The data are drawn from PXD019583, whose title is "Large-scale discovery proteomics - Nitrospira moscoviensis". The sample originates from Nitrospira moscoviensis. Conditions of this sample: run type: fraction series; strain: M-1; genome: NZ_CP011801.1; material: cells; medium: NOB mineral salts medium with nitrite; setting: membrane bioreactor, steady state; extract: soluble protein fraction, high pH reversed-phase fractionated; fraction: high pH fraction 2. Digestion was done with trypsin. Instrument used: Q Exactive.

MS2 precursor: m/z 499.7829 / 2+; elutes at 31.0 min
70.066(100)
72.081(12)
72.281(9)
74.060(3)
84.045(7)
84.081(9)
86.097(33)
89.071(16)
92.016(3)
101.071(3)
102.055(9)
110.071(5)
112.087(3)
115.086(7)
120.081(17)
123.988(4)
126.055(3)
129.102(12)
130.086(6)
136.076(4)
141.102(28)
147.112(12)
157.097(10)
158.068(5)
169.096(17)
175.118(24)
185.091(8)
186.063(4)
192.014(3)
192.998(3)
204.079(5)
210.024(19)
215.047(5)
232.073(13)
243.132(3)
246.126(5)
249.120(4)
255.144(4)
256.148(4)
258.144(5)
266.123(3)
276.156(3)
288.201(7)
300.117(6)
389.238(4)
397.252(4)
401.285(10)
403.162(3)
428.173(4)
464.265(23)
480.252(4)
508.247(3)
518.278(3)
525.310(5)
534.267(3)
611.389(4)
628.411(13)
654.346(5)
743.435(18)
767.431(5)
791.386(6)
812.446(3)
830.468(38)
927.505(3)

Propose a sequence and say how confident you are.
APSDQVLIR - 0.99

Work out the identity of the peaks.
175.12 → y(1)
288.20 → y(2)
401.29 → y(3)
628.41 → y(5)
743.44 → y(6)
830.47 → y(7)
464.27 → y(8)^2+
169.10 → b(2)
611.39 → y(5)-NH3
141.10 → a(2)
157.10 → internal-PS-CO
185.09 → internal-PS
300.12 → internal-PSD
428.17 → internal-PSDQ
70.07 → imm. P
72.08 → imm. V
84.05 → imm. Q-NH3
86.10 → imm. L/I
101.07 → imm. Q
112.09 → imm. R-NH3